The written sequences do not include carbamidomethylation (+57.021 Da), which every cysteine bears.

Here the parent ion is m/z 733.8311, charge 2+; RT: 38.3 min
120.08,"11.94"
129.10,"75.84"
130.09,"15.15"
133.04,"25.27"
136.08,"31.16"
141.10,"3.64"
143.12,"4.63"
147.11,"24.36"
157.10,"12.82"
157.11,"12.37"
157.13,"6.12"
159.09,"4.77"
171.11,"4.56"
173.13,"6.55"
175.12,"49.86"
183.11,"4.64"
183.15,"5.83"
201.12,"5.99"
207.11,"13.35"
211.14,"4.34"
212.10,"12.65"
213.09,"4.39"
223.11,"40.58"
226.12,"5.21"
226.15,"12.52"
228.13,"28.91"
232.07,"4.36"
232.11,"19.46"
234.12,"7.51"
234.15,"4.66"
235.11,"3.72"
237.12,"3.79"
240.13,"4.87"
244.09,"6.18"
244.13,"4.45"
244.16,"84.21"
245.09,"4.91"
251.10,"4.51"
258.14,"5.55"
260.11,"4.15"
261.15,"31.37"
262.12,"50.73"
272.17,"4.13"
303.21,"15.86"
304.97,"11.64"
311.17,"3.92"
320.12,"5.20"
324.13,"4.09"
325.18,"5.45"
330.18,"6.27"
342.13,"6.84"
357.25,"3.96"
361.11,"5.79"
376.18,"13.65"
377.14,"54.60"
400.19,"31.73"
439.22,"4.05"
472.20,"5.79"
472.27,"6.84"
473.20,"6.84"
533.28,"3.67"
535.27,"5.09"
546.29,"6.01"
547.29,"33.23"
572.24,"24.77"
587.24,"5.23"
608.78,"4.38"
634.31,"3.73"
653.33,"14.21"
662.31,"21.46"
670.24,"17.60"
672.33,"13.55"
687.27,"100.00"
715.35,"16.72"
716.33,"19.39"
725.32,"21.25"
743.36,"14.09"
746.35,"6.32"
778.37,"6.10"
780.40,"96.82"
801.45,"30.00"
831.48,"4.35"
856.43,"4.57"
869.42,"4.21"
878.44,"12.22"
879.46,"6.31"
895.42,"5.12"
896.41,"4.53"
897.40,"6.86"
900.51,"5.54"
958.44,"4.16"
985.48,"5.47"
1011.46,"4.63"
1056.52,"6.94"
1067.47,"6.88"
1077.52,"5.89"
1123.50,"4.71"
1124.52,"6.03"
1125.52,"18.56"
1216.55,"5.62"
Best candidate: RQN(deam)GDDPLMTYR
Confidence: 0.80
Close rivals: n/a
Peak identities:
| m/z | ion |
|---|---|
| 175.12 | y1 |
| 439.22 | y3 |
| 780.40 | y6 |
| 895.42 | y7 |
| 1067.47 | y9 |
| 400.19 | b3 |
| 572.24 | b5 |
| 687.27 | b6 |
| 897.40 | b8 |
| 157.11 | y1-H2O |
| 670.24 | b6-NH3 |
| 725.32 | prec-NH3^2 |
| 136.08 | imm. Y |

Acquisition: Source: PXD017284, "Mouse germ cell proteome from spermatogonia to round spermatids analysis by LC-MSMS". Sample from Mus musculus. Sample details: material: male germ cells; fraction: fraction 1. The digesting enzyme was trypsin. Instrument: Q Exactive HF; fragmentation: HCD.